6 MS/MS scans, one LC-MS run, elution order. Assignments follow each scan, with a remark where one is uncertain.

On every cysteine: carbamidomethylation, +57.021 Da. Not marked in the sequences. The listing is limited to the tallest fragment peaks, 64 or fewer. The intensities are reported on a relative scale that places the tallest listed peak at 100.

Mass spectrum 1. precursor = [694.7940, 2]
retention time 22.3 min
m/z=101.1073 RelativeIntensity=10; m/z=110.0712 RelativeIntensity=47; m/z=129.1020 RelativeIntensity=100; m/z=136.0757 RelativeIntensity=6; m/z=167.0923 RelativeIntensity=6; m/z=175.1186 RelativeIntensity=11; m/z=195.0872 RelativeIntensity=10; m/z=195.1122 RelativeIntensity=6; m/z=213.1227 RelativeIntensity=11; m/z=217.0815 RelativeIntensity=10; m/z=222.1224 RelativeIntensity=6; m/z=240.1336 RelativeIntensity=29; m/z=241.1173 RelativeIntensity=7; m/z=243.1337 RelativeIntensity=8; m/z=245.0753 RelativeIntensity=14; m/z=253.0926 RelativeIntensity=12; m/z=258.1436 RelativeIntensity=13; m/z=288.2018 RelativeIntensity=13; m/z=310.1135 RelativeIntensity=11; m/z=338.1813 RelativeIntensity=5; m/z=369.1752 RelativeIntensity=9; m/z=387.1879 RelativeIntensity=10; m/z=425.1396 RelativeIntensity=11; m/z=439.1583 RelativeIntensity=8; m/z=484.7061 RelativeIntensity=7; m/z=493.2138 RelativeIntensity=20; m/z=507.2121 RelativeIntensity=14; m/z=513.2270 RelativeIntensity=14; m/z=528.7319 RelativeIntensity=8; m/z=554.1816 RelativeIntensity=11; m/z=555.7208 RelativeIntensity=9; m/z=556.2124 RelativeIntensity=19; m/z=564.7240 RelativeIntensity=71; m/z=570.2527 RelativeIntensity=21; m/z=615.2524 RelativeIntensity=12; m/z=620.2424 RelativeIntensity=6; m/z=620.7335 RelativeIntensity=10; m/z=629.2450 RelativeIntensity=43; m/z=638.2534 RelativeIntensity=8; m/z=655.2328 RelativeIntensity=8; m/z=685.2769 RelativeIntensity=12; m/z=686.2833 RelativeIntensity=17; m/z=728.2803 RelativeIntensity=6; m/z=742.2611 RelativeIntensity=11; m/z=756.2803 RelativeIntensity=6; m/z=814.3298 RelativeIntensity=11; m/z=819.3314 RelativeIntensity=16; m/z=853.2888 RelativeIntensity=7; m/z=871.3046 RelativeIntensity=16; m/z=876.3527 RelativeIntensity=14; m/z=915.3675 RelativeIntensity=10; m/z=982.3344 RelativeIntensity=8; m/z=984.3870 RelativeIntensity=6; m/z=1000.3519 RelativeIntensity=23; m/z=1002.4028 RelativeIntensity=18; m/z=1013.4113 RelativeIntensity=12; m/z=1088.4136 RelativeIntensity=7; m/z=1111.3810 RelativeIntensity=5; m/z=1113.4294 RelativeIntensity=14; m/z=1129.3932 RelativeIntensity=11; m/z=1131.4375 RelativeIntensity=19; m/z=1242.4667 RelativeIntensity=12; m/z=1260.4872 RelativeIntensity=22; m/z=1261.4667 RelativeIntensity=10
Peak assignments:
y4 513.2270
y5 570.2527
y6 685.2769
y7 814.3298
y8 915.3675
y9 1002.4028
y10 1131.4375
y11 1260.4872
b2 258.1436
b3 387.1879
b7 819.3314
b8 876.3527
b9 1013.4113
b9^2 507.2121
b10^2 564.7240
b11^2 629.2450
y2-H2O 243.1337
y9-H2O 984.3870
y10-H2O 1113.4294
y11-H2O 1242.4667
b2-H2O 240.1336
b2-NH3 241.1173
b3-H2O 369.1752
b10-H2O^2 555.7208
b10-NH3^2 556.2124
b11-H2O^2 620.2424
b11-NH3^2 620.7335
a1 101.1073
precursor-NH3^2 686.2833
internal-GH-CO 167.0923
internal-GH 195.0872
internal-ES 217.0815
internal-ED 245.0753
internal-HD 253.0926
internal-DGH 310.1135
internal-DGHD 425.1396
internal-EDGH 439.1583
imm. H 110.0712
Top candidate: KEESTEDGHDEL (favoured, 75%)
Precursor neutral mass: 1387.573 Da

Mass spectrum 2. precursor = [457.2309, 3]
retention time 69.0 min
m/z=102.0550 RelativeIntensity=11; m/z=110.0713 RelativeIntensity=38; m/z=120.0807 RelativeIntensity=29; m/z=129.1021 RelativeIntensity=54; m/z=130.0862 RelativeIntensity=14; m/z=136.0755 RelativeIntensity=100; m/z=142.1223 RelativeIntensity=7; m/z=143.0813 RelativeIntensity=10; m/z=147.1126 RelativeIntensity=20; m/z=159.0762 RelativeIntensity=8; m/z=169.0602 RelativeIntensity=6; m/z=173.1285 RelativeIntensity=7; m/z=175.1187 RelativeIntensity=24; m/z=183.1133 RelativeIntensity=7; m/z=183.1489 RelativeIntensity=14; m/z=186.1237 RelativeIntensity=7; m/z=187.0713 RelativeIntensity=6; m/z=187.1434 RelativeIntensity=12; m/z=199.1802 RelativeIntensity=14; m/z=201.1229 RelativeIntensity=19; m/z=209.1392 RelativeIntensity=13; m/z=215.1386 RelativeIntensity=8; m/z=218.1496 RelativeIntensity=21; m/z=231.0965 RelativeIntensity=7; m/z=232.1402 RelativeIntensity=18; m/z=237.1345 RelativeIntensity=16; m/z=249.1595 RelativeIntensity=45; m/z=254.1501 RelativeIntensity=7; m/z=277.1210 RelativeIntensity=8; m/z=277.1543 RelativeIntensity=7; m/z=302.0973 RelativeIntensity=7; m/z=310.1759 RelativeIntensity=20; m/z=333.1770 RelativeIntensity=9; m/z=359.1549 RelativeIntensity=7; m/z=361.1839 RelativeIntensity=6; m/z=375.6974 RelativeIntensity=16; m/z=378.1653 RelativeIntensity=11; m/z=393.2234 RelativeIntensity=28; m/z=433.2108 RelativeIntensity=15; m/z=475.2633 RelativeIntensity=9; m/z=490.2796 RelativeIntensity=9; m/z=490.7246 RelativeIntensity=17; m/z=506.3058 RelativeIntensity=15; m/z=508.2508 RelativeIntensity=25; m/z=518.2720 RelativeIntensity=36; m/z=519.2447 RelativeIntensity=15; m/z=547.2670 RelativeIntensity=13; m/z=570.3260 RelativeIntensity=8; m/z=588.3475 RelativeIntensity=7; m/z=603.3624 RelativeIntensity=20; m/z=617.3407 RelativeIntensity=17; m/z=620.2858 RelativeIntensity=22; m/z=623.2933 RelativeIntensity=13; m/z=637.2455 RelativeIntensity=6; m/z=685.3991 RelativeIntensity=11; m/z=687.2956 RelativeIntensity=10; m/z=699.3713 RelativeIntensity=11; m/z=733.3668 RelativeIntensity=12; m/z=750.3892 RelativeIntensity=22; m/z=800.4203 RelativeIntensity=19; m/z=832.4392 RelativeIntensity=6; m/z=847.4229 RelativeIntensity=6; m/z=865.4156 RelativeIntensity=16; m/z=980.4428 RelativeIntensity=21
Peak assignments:
y1 175.1187
y2 232.1402
y3 361.1839
y4 508.2508
y7 750.3892
y7^2 375.6974
y8 865.4156
y8^2 433.2108
y9 980.4428
y9^2 490.7246
y10^2 547.2670
b2 277.1543
b5 620.2858
y7-NH3 733.3668
a2 249.1595
imm. E 102.0550
imm. F 120.0807
imm. Y 136.0755
Top candidate: LYLDDGGKFEGR (favoured, 75%)
Precursor neutral mass: 1368.671 Da

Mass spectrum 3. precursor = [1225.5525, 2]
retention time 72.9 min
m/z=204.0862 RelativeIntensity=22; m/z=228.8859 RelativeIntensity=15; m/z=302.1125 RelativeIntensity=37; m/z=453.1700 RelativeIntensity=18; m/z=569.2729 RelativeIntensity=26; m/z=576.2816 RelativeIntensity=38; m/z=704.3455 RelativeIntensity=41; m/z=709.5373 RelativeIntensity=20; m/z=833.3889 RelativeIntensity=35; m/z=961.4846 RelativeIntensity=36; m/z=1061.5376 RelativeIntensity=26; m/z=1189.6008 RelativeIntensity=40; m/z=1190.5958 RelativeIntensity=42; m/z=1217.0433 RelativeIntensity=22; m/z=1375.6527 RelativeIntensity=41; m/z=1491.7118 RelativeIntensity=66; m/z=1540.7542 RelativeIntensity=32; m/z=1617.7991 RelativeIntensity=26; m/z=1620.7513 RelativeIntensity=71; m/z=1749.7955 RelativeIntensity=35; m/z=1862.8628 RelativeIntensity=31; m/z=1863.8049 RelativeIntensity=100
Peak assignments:
y4 576.2816
y5 704.3455
y6 833.3889
y7 961.4846
y9 1189.6008
y11 1375.6527
b2 302.1125
b5-H2O 569.2729
y9 13C 1190.5958
Top candidate: WDVSVNEEDADEVKEQHYTR selected as M+1 (probable, 85%); WDVSVN(deam)EEDADEVKEQHYTR (outside chance, 5%)
Theoretical neutral mass: 2448.0830 Da
Cleavages seen: 7 of 19
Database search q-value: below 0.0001
Precursor neutral mass: 2449.090 Da (M+1 peak)

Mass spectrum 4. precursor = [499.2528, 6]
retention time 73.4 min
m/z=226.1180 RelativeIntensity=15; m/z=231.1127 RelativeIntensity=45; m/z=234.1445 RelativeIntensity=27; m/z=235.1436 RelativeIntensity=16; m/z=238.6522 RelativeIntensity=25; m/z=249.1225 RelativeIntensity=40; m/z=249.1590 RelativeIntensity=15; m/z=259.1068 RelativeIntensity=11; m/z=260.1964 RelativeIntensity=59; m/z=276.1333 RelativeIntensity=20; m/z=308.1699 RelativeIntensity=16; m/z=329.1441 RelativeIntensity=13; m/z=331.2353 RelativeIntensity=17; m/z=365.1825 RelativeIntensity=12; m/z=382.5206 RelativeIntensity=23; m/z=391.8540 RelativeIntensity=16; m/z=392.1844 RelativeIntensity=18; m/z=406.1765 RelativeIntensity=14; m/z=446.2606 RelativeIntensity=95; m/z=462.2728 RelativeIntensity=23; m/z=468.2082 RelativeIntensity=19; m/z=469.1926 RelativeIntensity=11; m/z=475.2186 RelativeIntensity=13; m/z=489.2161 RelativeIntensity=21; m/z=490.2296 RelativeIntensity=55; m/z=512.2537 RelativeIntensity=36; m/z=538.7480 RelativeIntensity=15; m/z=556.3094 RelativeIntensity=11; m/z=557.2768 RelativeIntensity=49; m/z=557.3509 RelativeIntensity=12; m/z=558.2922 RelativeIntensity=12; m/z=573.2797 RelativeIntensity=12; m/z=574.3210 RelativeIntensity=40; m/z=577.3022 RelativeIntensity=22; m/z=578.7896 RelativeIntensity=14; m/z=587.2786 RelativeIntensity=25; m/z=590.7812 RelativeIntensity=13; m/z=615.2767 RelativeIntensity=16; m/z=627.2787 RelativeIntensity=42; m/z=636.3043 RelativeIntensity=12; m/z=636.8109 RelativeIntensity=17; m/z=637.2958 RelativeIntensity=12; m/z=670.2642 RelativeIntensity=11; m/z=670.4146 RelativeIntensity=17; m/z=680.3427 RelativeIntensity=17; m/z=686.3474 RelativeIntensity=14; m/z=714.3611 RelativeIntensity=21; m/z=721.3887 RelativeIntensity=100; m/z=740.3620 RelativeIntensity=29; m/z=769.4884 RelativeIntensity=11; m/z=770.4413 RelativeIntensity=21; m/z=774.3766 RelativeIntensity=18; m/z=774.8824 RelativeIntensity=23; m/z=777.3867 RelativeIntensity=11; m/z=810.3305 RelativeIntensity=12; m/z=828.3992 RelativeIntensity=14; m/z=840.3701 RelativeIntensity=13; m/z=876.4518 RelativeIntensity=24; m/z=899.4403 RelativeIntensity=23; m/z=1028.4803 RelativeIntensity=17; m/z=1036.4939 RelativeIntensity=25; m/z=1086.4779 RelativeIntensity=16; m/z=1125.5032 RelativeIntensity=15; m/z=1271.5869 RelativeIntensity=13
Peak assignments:
y2 260.1964
y3 331.2353
y4 462.2728
y5 577.3022
y6 714.3611
y7 828.3992
y8 899.4403
y9 1028.4803
y10^2 578.7896
y11 1271.5869
y11^2 636.3043
y13^2 774.3766
y11^2 13C 636.8109
y13^2 13C 774.8824
Top candidate: GIPVLGHSEGVCHVYIDKEANHDMALK selected as M+1 (probable, 90%)
Theoretical neutral mass: 2988.4586 Da
Cleavages seen: 11 of 26
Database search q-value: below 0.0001
Precursor neutral mass: 2989.473 Da (M+1 peak)

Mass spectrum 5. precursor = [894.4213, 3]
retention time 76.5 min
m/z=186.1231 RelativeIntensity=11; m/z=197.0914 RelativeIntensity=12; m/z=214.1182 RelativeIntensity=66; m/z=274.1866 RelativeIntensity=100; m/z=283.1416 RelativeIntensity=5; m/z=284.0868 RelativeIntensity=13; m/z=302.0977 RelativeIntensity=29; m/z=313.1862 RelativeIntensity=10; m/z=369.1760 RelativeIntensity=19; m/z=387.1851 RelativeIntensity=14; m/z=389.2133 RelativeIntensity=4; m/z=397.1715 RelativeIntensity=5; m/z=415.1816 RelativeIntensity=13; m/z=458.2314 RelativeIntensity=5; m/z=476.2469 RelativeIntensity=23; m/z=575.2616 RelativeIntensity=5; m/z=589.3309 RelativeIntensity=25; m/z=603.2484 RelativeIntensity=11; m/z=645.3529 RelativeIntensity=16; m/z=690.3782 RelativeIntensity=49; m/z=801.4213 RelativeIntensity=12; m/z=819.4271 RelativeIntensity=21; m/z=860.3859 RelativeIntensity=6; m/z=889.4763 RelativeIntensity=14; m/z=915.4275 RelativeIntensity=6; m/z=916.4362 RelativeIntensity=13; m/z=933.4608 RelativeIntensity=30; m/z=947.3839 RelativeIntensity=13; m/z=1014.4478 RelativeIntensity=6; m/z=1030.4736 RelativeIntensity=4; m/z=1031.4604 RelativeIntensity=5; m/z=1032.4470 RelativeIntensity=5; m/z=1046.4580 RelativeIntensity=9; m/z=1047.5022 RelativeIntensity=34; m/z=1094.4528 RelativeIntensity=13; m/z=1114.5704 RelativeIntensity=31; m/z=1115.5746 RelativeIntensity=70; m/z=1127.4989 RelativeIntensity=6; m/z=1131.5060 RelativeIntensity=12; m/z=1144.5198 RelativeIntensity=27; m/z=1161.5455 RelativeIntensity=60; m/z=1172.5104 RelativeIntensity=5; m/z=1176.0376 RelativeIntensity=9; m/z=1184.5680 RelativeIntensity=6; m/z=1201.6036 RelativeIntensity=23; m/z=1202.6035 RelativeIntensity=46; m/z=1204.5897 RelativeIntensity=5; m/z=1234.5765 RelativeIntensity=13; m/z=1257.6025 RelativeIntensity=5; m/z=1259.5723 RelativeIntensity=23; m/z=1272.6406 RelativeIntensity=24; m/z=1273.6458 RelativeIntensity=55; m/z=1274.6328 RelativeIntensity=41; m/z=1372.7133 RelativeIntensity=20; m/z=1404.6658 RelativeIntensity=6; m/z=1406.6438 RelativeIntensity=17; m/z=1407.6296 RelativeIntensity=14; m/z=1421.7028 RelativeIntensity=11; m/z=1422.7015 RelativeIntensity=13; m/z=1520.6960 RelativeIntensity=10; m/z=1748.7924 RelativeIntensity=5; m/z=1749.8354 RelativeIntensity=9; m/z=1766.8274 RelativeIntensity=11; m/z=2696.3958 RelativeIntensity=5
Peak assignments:
y2 274.1866
y3 389.2133
y4 476.2469
y5 589.3309
y6 690.3782
y7 819.4271
y8 933.4608
y9 1047.5022
y10 1161.5455
y11 1274.6328
y12 1421.7028
y15 1766.8274
y21^2 1234.5765
b2 214.1182
b3 313.1862
b8 915.4275
b10 1131.5060
b12 1407.6296
b13 1520.6960
b15 1748.7924
y4-H2O 458.2314
y7-H2O 801.4213
y8-NH3 916.4362
y9-NH3 1030.4736
y10-NH3 1144.5198
y11-NH3 1257.6025
y12-NH3 1404.6658
y20-H2O^2 1176.0376
b2-NH3 197.0914
a2 186.1231
y12 13C 1422.7015
Top candidate: VNVSSQYHSEQ(deam)FLNNNETISDVR (uncertain, 60%); VNVSSQYHSEQFLNNNETISDVR selected as M+1 (outside chance, 30%)
Precursor neutral mass: 2680.242 Da

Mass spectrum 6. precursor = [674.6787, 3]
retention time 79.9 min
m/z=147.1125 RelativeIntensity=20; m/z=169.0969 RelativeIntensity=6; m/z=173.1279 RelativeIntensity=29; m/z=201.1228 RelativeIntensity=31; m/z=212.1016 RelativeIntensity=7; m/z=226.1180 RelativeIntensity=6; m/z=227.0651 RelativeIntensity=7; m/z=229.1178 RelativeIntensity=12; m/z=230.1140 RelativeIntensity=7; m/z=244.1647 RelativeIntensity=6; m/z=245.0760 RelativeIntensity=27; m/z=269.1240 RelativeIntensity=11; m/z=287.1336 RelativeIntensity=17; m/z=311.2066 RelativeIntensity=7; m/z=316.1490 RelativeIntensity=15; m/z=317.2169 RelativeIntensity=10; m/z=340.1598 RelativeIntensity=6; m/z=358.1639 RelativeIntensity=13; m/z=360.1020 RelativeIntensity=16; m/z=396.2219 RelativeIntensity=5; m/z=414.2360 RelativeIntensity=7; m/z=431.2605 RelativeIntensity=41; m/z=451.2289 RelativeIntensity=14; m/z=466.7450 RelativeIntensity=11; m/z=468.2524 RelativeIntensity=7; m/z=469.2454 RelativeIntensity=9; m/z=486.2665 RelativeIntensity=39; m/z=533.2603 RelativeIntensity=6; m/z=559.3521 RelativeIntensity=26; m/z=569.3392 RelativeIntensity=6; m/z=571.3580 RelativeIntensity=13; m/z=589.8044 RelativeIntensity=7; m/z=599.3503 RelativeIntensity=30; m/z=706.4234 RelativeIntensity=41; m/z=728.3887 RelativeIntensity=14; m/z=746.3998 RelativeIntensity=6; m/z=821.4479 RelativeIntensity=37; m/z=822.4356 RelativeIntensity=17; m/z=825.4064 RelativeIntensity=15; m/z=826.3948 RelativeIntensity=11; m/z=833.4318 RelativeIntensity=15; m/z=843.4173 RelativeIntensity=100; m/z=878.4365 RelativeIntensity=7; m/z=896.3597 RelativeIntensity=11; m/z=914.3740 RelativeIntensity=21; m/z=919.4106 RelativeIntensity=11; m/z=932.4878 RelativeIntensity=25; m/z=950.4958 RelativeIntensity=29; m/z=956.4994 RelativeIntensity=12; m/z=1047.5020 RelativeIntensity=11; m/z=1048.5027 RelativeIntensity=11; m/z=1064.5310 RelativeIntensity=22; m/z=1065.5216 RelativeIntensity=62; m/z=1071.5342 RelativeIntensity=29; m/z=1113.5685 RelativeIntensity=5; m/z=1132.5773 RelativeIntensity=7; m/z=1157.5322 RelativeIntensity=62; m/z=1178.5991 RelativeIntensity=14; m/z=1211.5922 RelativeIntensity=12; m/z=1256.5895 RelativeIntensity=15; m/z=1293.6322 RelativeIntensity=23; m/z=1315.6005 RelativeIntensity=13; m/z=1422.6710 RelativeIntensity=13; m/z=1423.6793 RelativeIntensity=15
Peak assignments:
y1 147.1125
y3 317.2169
y4 431.2605
y5 559.3521
y6 706.4234
y7 821.4479
y8 950.4958
y9 1065.5216
y9^2 533.2603
y10 1178.5991
y10^2 589.8044
y11 1293.6322
y12 1422.6710
b5 486.2665
b6 599.3503
b7 728.3887
b8 843.4173
b9 956.4994
b10 1071.5342
b12 1315.6005
y4-NH3 414.2360
y8-H2O 932.4878
y8-H2O^2 466.7450
y9-H2O 1047.5020
y9-NH3 1048.5027
b5-H2O 468.2524
b5-NH3 469.2454
b8-H2O 825.4064
b8-NH3 826.3948
a6 571.3580
internal-DI-CO 201.1228
internal-TQ-H2O 212.1016
internal-ED-H2O 227.0651
internal-DI 229.1178
internal-TQ 230.1140
internal-ED 245.0760
internal-GTQ-H2O 269.1240
internal-GTQ 287.1336
internal-DED 360.1020
y12 13C 1423.6793
Top candidate: KAGTQIEDIDEDFKNGLK selected as M+1 (secure, 99%)
Theoretical neutral mass: 2020.0113 Da
Cleavages seen: 12 of 17
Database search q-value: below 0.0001
Precursor neutral mass: 2021.014 Da (M+1 peak)

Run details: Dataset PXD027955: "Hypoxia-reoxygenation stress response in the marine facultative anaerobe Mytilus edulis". Source species: Mytilus edulis. Recorded for this sample: material: digestive gland mitochondria; extract: phosphoprotein enrichment; treatment: hypoxia-reoxygenation (10 min anoxia, 15 min reoxygenation). Peptides were generated by digestion with trypsin. The instrument in this experiment was Q Exactive.